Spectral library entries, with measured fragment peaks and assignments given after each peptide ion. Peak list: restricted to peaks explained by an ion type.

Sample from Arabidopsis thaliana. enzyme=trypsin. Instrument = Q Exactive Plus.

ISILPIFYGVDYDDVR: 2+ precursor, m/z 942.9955
136.075 5 immonium Y
173.128 7 a2
175.119 8 y1
183.113 5 b2-H2O
183.149 24 internal-LP-CO
199.180 6 internal-IL-CO
201.123 24 b2
211.144 23 internal-LP
227.174 2 internal-IL
274.187 41 y2
286.212 2 a3
296.196 78 b3-H2O
314.207 34 b3
324.227 3 internal-ILP
358.211 13 internal-PIF
389.214 10 y3
399.296 6 a4
411.259 2 internal-SILP
427.291 5 b4
471.295 2 internal-LPIF
504.240 2 y4
506.332 3 b5-H2O
521.276 3 internal-PIFY
524.343 3 b5
667.302 18 y5
677.361 2 internal-PIFYGV
729.850 6 y12++
730.347 6 y12++ 13C
782.335 7 y6
786.393 2 y13++
881.395 5 y7
938.419 29 y8
1101.482 25 y9
1248.551 31 y10
1361.631 9 y11
1458.689 100 y12
1571.768 6 y13
Match probability: 99%

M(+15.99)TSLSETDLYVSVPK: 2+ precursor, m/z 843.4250
129.102 28 y1-H2O
136.075 21 immonium Y
147.113 13 y1
185.092 11 b2-CH4SO
221.095 19 a2
226.156 12 y2-H2O
231.080 14 b2-H2O
244.165 75 y2
249.090 100 b2
318.111 30 b3-H2O
336.121 21 b3
430.265 31 y4
431.196 18 b4-H2O
529.334 12 y5
674.382 10 y6-H2O
692.393 16 y6
920.504 10 y8
1021.558 28 y9
1150.592 20 y10
1237.627 56 y11
1350.716 11 y12
1437.743 21 y13
Match probability: 90%

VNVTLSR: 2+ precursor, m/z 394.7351
60.045 5 immonium S
72.081 100 immonium V
74.061 4 immonium T
86.097 82 immonium L/I
87.056 4 immonium N
158.092 3 y1-NH3
173.128 13 internal-VT-CO
175.119 14 y1
183.113 3 internal-VT-H2O
186.123 13 a2
187.144 7 internal-TL-CO
197.092 8 b2-NH3
201.123 8 internal-VT
214.118 23 b2
215.139 2 internal-TL
262.150 3 y2
375.233 16 y3
476.282 23 y4
575.352 22 y5
672.363 3 y6-NH3
689.392 8 y6
Match probability: 99%

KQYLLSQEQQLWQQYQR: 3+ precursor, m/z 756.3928
159.092 30 immonium W
175.119 24 y1
216.098 19 internal-SQ
240.098 12 internal-QE-H2O
240.134 6 b2-NH3
249.159 15 internal-YL-CO
257.123 6 internal-QQ
258.110 8 internal-QE
277.155 10 internal-YL
303.177 18 y2
368.155 6 internal-QEQ-H2O
386.167 7 internal-QEQ
405.214 6 internal-QYL
466.241 24 y3
473.199 5 internal-SQEQ
516.282 6 b4-NH3
533.308 16 b4
594.301 36 y4
618.400 6 a5
623.827 6 b10++
646.392 33 b5
705.336 16 y5-NH3
722.359 67 y5
844.455 5 b7-NH3
908.437 100 y6
990.524 16 b8
1021.520 38 y7
1118.592 15 b9
1132.545 8 y8-NH3
1149.579 16 y8
1246.638 11 b10
1359.733 8 b11
1360.729 8 b11 13C
Match probability: 99%